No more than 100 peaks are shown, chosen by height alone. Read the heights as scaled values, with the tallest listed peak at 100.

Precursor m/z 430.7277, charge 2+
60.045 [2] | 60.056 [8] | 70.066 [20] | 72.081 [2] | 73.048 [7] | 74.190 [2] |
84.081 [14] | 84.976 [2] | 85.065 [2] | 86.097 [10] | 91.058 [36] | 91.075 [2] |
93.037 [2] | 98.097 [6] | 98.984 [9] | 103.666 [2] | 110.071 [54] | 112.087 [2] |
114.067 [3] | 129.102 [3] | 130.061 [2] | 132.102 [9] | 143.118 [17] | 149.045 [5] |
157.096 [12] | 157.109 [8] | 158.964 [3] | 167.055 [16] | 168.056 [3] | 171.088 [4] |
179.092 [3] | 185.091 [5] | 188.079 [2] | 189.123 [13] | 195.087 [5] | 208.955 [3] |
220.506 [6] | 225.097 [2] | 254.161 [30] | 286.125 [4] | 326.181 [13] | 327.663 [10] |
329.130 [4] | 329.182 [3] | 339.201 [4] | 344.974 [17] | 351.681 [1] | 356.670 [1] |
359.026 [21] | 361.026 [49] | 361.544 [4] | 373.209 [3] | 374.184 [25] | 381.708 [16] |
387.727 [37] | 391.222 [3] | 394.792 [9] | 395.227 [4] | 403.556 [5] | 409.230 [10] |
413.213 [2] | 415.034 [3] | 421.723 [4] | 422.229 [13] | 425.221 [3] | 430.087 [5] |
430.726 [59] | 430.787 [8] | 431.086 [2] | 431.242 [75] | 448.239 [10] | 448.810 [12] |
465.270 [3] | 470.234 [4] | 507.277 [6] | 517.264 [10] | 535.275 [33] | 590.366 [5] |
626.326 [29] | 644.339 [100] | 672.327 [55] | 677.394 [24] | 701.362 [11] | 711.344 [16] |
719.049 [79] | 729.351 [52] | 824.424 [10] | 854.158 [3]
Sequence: RPHGSHGL
Certainty: very strong, 99%
Runners-up: none close
Calculated monoisotopic mass: 859.4413 Da | Precursor error: -0.5 ppm | Share of listed intensity explained: 44% | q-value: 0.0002 | From protein: GPI-anchor transamidase component GPAA1 (GPAA1, O43292) | Taxon: Homo sapiens | Observed mass: 859.441 Da | Residues whose order the peaks leave open: R1-P2
Interpreted peaks:
- 132.102: y1
- 189.123: y2
- 326.181: y3
- 413.213: y4
- 470.234: y5
- 254.161: b2
- 391.222: b3
- 448.239: b4
- 535.275: b5
- 672.327: b6
- 729.351: b7
- 373.209: b3-18
- 517.264: b5-18
- 327.663: b6-18^2
- 711.344: b7-18
- 356.670: b7-17^2
- 507.277: a5
- 644.339: a6
- 701.362: a7
- 421.723: precursor-18^2
- 430.726: precursor^2
- 60.045: imm. S
- 70.066: imm. P
- 86.097: imm. L/I
- 110.071: imm. H
- 112.087: imm. R-17

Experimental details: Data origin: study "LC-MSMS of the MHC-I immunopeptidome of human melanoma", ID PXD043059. This one is from Homo sapiens. Sample details: extract: MHC class I immunoprecipitated peptides. These are peptides measured without any protease digest. Acquisition was done on orbitrap.